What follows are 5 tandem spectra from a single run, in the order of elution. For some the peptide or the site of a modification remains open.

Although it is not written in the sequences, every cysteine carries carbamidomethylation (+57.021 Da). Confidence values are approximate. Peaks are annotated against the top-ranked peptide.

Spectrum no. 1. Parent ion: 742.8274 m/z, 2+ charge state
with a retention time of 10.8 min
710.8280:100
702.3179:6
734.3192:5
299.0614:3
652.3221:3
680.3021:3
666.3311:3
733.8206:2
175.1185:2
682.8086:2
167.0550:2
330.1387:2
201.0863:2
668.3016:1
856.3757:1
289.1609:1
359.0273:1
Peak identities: 175.1185 (y1), 289.1609 (y3), 330.1387 (b4), 710.8280 (prec-64^2), 733.8206 (prec-18^2), 734.3192 (prec-17^2)
Sequence: SGQGAFGNM[+15.9949]CR[+14.0157]GGR
Conf.: low

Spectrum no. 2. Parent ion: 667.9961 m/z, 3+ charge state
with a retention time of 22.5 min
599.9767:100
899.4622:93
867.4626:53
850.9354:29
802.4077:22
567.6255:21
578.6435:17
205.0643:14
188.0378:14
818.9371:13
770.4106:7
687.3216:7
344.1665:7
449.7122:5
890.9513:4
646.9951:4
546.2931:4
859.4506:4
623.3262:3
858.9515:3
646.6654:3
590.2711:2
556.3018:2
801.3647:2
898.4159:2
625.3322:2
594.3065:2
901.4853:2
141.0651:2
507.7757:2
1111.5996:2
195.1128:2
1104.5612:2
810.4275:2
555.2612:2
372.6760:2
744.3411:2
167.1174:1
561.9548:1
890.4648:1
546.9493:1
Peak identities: 590.2711 (y6), 687.3216 (y7), 344.1665 (y7^2), 744.3411 (y8), 372.6760 (y8^2), 801.3647 (y9), 898.4159 (y10), 449.7122 (y10^2), 555.2612 (y13^2), 802.4077 (y18^2), 850.9354 (y19^2), 567.6255 (y19^3), 899.4622 (y20^2), 599.9767 (y20^3), 205.0643 (b2), 1104.5612 (b12), 623.3262 (y7-64), 770.4106 (y18-64^2), 818.9371 (y19-64^2), 867.4626 (y20-64^2), 890.9513 (y20-17^2), 141.0651 (b2-64), 646.6654 (prec-64^3), 167.1174 (int PP-28), 195.1128 (int PP), 646.9951 (prec-64^3 13C)
Sequence: GM[+15.9949]PPPLR[+14.0157]GGPGGPGGPGGPM[+15.9949]GR
Conf.: fairly high

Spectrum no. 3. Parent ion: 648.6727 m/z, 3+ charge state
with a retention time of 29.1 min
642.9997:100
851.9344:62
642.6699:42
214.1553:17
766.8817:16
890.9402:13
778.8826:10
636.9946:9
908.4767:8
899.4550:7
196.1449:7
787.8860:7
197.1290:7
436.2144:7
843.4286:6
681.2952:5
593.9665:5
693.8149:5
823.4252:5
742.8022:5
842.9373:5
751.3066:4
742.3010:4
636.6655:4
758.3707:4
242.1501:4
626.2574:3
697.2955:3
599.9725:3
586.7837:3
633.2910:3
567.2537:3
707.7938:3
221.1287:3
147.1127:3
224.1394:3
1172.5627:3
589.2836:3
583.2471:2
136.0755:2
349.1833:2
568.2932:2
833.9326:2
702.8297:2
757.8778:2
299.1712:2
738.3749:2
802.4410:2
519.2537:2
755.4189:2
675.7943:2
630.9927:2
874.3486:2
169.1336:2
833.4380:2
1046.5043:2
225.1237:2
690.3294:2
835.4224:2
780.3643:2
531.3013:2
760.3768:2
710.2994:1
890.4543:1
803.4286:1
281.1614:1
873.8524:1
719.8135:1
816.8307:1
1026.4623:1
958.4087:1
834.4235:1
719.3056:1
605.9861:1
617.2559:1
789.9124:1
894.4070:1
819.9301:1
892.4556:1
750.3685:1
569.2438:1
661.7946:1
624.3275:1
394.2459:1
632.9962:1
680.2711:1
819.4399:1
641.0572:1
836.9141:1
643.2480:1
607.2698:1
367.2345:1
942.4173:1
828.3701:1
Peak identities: 147.1127 (y1), 607.2698 (y7), 1172.5627 (y13), 586.7837 (y13^2), 738.3749 (y15^2), 766.8817 (y16^2), 823.4252 (y17^2), 851.9344 (y18^2), 568.2932 (y18^3), 908.4767 (y19^2), 605.9861 (y19^3), 242.1501 (b2), 299.1712 (b3), 899.4550 (b19^2), 757.8778 (y16-18^2), 758.3707 (y16-17^2), 842.9373 (y18-18^2), 843.4286 (y18-17^2), 224.1394 (b2-18), 225.1237 (b2-17), 281.1614 (b3-18), 394.2459 (b4-18), 755.4189 (b7-17), 789.9124 (b17-17^2), 890.4543 (b19-18^2), 890.9402 (b19-17^2), 214.1553 (a2), 642.6699 (prec-18^3), 642.9997 (prec-17^3)
Sequence: QIGLGFRPPGSGR[+14.0157]GSGGSDK
Conf.: fairly high

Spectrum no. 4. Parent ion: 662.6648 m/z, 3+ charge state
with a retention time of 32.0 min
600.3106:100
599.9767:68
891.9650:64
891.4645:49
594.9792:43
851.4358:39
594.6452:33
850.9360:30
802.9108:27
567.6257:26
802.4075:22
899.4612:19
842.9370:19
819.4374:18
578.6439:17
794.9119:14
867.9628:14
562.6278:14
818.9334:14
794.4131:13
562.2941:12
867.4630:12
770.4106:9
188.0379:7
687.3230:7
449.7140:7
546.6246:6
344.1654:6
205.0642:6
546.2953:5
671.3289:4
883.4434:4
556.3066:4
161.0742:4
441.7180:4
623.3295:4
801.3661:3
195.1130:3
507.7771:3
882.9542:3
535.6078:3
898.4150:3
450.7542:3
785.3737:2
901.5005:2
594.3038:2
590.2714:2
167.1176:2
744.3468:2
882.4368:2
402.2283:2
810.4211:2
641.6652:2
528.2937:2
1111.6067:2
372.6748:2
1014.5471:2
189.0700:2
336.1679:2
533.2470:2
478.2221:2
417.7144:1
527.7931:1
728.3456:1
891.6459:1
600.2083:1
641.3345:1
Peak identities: 533.2470 (y5), 590.2714 (y6), 687.3230 (y7), 344.1654 (y7^2), 744.3468 (y8), 372.6748 (y8^2), 801.3661 (y9), 898.4150 (y10), 449.7140 (y10^2), 478.2221 (y11^2), 802.4075 (y18^2), 850.9360 (y19^2), 567.6257 (y19^3), 899.4612 (y20^2), 599.9767 (y20^3), 189.0700 (b2), 623.3295 (y7-64), 417.7144 (y10-64^2), 770.4106 (y18-64^2), 818.9334 (y19-64^2), 867.4630 (y20-64^2), 641.3345 (b15-18^2), 161.0742 (a2), 600.3106 (y20^3 13C), 802.9108 (y18^2 13C), 819.4374 (y19-64^2 13C), 851.4358 (y19^2 13C), 867.9628 (y20-64^2 13C)
Sequence: GMPPPLR[+14.0157]GGPGGPGGPGGPM[+15.9949]GR
Conf.: fairly high

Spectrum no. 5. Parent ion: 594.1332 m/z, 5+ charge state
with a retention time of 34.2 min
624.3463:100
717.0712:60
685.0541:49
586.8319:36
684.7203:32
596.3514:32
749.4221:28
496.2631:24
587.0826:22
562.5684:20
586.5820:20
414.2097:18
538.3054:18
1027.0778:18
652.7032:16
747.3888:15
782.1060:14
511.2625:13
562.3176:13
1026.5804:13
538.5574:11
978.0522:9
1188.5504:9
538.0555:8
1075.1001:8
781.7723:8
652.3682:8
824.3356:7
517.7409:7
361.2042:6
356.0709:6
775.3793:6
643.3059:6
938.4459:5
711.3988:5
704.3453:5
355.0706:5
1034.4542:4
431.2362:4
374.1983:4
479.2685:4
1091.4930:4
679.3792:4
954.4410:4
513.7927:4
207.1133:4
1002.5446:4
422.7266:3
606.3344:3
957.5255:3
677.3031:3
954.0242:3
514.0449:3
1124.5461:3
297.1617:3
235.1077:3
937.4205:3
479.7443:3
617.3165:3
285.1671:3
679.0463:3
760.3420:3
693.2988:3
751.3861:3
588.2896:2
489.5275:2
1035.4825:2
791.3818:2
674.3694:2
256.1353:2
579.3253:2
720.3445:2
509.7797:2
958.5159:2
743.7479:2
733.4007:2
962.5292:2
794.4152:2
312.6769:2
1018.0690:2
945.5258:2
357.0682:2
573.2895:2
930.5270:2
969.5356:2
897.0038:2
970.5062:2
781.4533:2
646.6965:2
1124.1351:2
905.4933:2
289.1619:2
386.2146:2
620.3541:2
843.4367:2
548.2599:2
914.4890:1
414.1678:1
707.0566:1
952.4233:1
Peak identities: 781.4533 (y8), 978.0522 (y19^2), 652.3682 (y19^3), 1026.5804 (y20^2), 684.7203 (y20^3), 1075.1001 (y21^2), 717.0712 (y21^3), 749.4221 (y22^3), 781.7723 (y23^3), 285.1671 (b2), 414.2097 (b3), 511.2625 (b4), 256.1353 (b4^2), 624.3463 (b5), 312.6769 (b5^2), 361.2042 (b6^2), 969.5356 (y19-17^2), 1018.0690 (y20-17^2), 606.3344 (b5-18), 958.5159 (b18-17^2), 386.2146 (a3), 596.3514 (a5), 652.7032 (y19^3 13C), 685.0541 (y20^3 13C), 782.1060 (y23^3 13C), 1027.0778 (y20^2 13C)
Sequence: RQEPLPPPPPPSR[+14.0157]GGNQLPRPPIVGGNK
Conf.: low
Other contenders: RQEPLPPPPPPSRGGNQLPR[+14.0157]PPIVGGNK [low]

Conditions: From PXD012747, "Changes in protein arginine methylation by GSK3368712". The biological source of the sample is Homo sapiens. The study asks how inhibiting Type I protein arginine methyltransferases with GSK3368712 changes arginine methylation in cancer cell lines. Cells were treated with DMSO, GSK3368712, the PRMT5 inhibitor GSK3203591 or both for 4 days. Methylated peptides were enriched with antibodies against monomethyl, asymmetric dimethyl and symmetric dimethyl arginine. The protease here was trypsin. Fragmentation type: HCD.